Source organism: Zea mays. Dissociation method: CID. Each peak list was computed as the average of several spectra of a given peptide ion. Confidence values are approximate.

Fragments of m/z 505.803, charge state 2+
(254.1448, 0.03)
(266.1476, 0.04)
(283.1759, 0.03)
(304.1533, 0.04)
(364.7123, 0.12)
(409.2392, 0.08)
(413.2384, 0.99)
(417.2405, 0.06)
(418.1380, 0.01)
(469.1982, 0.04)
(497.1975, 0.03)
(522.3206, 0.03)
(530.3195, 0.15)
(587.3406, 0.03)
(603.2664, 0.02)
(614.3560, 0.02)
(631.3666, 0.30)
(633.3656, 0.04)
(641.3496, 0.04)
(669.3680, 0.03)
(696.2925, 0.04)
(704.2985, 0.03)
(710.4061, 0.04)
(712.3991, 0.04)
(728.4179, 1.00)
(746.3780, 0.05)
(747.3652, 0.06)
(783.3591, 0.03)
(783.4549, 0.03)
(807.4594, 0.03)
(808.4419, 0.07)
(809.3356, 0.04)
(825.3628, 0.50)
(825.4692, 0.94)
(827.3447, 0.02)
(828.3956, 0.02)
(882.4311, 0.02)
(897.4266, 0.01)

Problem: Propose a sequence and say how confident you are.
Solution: GKPPTLIER (0.99)

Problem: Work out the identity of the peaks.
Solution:
* 304.1533 = y2
* 417.2405 = y3
* 530.3195 = y4
* 631.3666 = y5
* 728.4179 = y6
* 364.7123 = y6(2+)
* 825.4692 = y7
* 413.2384 = y7(2+)
* 710.4061 = y6-H2O
* 807.4594 = y7-H2O
* 808.4419 = y7-NH3
* 266.1476 = b3-NH3
* 409.2392 = int PPTL
* 522.3206 = int PPTLI

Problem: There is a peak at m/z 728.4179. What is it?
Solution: Assignment for m/z 728.4179: y6, i.e. the last 6 residues (PTLIER), charge 1+.

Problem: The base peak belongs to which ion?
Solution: The ion y6 gives the peak at m/z 728.4179; it corresponds to the last 6 residues (PTLIER), charge 1+.

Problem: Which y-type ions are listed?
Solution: y2, y3, y4, y5, y6 and y7.